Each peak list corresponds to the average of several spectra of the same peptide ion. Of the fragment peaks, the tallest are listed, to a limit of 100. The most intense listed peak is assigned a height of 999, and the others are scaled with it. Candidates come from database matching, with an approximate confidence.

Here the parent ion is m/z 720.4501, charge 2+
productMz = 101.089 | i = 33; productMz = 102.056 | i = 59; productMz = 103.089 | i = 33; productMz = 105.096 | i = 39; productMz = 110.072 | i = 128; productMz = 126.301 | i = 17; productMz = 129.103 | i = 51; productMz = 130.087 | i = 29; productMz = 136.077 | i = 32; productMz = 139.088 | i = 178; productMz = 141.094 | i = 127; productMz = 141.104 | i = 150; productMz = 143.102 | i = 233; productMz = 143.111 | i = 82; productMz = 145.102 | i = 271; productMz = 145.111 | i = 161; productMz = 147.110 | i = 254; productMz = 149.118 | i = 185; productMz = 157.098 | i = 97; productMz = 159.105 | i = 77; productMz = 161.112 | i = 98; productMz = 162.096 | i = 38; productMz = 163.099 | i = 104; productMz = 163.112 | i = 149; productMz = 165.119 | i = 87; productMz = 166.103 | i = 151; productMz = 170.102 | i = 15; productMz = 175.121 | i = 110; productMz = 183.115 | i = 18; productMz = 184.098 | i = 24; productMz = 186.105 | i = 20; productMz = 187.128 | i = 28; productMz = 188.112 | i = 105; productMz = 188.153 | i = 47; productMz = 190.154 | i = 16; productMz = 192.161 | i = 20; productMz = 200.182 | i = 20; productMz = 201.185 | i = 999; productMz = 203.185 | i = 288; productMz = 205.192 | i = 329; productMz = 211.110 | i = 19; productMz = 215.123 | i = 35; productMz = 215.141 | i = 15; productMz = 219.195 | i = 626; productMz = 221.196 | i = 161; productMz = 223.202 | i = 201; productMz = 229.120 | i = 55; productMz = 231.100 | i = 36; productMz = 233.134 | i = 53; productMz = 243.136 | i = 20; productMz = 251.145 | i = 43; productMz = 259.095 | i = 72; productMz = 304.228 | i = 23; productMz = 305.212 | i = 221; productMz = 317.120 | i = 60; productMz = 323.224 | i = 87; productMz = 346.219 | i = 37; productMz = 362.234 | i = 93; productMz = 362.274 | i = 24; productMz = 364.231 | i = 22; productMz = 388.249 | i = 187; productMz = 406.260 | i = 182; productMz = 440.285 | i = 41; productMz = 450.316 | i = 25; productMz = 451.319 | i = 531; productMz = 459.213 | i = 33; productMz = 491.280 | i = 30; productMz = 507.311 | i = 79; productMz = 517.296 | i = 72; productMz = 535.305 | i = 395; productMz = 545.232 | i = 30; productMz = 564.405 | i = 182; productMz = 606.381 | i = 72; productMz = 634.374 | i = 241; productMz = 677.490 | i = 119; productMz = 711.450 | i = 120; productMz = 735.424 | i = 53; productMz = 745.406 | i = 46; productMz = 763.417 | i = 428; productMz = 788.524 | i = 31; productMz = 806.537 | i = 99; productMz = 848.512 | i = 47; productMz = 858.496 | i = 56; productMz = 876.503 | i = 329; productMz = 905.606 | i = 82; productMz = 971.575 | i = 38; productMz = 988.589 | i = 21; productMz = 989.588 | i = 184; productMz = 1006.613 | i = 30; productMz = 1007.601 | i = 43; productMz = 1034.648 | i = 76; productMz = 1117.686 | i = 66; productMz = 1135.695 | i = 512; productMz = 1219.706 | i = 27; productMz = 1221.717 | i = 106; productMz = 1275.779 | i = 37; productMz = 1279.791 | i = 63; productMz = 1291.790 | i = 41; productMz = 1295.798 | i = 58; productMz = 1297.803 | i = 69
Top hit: (+304.21)-TEVELLK(+304.21), 0.99
PTMs: an iTRAQ 8-plex tag on the N-terminus and an iTRAQ 8-plex tag on K7 | Chemical formula: C51[13C]14H114N14[15N]2O19 | Monoisotopic mass: 1438.8857 Da | Backbone bonds with an ion: 6 of 6 | Protein match: DNA-directed RNA polymerase subunit alpha (rpoA, P0A7Z4) | Position in protein: 285-291 | Taxon: Escherichia coli | Order not fixed by the main ion series: none
Peaks accounted for:
| m/z | ion |
|---|---|
| 451.319 | y1+ |
| 763.417 | b4+ |
| 535.305 | b2+ |
| 876.503 | b5+ |
| 634.374 | b3+ |
| 305.212 | cleaved tag |
| 989.588 | b6+ |
| 564.405 | y2+ |
| 406.260 | b1+ |
| 711.450 | precursor-H2O++ |
| 677.490 | y3+ |
| 806.537 | y4+ |
| 905.606 | y5+ |
| 507.311 | a2+ |
| 1034.648 | y6+ |
| 606.381 | a3+ |
| 517.296 | b2-H2O+ |
| 102.056 | E immonium |
| 858.496 | b5-H2O+ |
| 735.424 | a4+ |
| 848.512 | a5+ |
| 745.406 | b4-H2O+ |
| 971.575 | b6-H2O+ |
| 788.524 | y4-H2O+ |

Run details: The sample derives from Escherichia coli. Fragmentation | HCD.